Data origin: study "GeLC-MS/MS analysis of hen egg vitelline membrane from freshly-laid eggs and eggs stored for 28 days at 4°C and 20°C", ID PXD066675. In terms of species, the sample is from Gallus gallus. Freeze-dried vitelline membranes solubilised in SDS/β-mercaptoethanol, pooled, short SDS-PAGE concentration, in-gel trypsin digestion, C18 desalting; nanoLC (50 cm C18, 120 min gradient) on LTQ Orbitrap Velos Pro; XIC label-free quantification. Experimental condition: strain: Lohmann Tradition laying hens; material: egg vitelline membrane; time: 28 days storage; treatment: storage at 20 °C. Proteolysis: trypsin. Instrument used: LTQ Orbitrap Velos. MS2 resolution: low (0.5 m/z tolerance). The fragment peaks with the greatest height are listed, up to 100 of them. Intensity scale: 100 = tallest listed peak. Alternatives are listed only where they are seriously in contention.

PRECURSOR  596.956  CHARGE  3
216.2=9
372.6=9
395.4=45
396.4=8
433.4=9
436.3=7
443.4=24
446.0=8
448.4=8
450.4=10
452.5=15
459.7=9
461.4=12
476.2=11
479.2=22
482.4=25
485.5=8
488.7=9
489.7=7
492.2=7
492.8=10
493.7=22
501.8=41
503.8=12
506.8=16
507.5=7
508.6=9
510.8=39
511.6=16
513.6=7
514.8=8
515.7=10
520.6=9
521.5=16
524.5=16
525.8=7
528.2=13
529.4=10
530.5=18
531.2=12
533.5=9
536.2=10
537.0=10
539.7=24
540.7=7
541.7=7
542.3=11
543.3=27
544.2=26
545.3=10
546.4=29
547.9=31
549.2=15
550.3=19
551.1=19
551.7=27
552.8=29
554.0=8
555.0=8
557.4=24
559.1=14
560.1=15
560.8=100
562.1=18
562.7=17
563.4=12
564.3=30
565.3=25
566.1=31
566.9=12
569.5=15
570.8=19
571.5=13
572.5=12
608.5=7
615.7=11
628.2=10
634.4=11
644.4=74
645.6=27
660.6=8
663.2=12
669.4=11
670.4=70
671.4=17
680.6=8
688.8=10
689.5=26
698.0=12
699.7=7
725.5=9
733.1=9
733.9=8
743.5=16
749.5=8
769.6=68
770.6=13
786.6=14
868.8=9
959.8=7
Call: ESSRSC(+57.02)LTVVSTSGYR
Confidence: very high
Modifications: carbamidomethylation on C6
Elemental formula: C72H121N23O28S
Theoretical neutral mass: 1787.8472 Da
Intensity explained: 25%
Cleavages seen: 7 of 15
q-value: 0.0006
Protein's organism: Gallus gallus
Peak identities: 395.4 -> y3 | 482.4 -> y4 | 670.4 -> y6 | 769.6 -> y7 | 485.5 -> y9++ | 743.5 -> y13++ | 461.4 -> b8++ | 510.8 -> b9++ | 560.8 -> b10++ | 698.0 -> b13++ | 396.4 -> y3 isotope | 671.4 -> y6 isotope | 770.6 -> y7 isotope